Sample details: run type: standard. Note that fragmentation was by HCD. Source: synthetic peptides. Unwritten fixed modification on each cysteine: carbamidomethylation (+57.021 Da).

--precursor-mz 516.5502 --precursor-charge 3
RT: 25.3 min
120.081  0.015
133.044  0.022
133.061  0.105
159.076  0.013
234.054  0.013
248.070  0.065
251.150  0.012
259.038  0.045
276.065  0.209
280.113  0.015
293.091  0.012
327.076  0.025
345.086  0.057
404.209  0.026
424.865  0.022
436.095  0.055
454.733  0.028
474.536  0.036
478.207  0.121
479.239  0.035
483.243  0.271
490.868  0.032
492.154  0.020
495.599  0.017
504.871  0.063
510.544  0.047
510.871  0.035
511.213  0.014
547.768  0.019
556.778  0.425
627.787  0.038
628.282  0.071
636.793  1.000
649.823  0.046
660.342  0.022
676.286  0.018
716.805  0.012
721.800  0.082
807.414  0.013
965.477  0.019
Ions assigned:
y5	660.342
y6 +F	807.414
y6(2+)	404.209
y7(2+) +T	454.733
y8 +G	965.477
y8(2+)	483.243
y9(2+) +F	556.778
y10(2+) +C	636.793
y10(3+)	424.865
y11(2+) +C	716.805
y11(3+)	478.207
b2 +DC	276.065
b3 +C	436.095
y9-18(2+)	547.768
y10-18(2+)	627.787
y10-17(2+)	628.282
a2	248.070
p-18(3+)	510.544
p-17(3+)	510.871
int(GT)	159.076
Imm-F	120.081
Imm-C(cam)	133.044
Match: DCCFGTFNDQKR (very high)
Mods: only the fixed ones; Formula: C63H94N20O22S2; Theoretical neutral mass: 1546.6293 Da; Bonds covered: 7 of 11; Neutral mass: 1546.629 Da; Residues whose order the peaks leave open: N8-R12